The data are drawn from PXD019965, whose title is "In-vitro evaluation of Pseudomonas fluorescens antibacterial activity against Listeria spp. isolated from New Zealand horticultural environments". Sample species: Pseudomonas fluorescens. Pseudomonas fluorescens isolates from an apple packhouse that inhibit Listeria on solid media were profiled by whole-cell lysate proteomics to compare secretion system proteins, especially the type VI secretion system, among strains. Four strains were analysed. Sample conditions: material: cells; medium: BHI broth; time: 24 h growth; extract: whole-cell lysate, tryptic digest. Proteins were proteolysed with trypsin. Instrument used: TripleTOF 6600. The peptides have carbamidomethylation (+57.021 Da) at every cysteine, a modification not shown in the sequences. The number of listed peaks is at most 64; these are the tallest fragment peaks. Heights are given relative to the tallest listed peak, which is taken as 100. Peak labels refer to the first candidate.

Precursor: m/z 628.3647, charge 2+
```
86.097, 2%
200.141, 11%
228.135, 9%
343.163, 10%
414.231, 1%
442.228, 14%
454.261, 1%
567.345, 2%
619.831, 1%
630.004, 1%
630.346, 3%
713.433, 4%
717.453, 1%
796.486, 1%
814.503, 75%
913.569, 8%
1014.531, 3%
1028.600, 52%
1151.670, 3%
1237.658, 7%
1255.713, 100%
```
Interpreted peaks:
717.45,y7
814.50,y8
913.57,y9
1028.60,y10
228.14,b2
343.16,b3
442.23,b4
796.49,y8-H2O
200.14,a2
86.10,imm. L/I
Assignment: NIDVPSGLVLTK
Confidence: strong, 90%
Modifications: none
Calculated monoisotopic mass: 1254.7184 Da
Mass error: -2.8 ppm
Matched intensity: 60%
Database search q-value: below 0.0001
Residues whose order the peaks leave open: N1-I2, S6-K12